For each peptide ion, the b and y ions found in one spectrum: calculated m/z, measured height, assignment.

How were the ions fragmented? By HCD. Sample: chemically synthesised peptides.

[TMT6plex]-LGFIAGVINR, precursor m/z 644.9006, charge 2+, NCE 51
175.119	73	y1
289.162	12	y2
343.254	39	b1
400.276	61	b2
402.246	7	y3
445.266	2	y8++
501.314	3	y4
547.344	100	b3
558.336	7	y5
629.373	8	y6
660.428	51	b4
731.465	36	b5
742.457	4	y7
788.487	36	b6
887.555	2	b7
946.547	4	y9

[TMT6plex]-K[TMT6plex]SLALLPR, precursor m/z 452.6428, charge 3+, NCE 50
175.119	74	y1
193.132	2	y3++
272.172	71	y2
294.218	17	b1++
337.734	81	b2++
385.256	18	y3
394.276	100	b3++
429.794	41	b4++
486.336	3	b5++
498.340	12	y4
569.377	13	y5
587.428	9	b1
674.460	20	b2
682.461	6	y6
769.493	12	y7
787.544	14	b3
858.581	6	b4

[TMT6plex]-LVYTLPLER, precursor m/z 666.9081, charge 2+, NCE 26
175.119	90	y1
343.254	87	b1
442.323	64	b2
514.298	22	y4
605.386	24	b3
627.382	13	y5
706.434	25	b4
728.430	22	y6
819.518	100	b5
891.493	75	y7
990.562	90	y8
1029.655	16	b7
1158.697	66	b8

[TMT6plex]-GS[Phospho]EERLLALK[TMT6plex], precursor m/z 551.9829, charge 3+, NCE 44
287.192	19	b1
376.276	100	y1
434.692	10	b5++
454.190	4	b2
471.837	20	y6++
489.360	64	y2
536.358	34	y7++
560.397	66	y3
600.879	5	y8++
673.481	38	y4
786.565	21	y5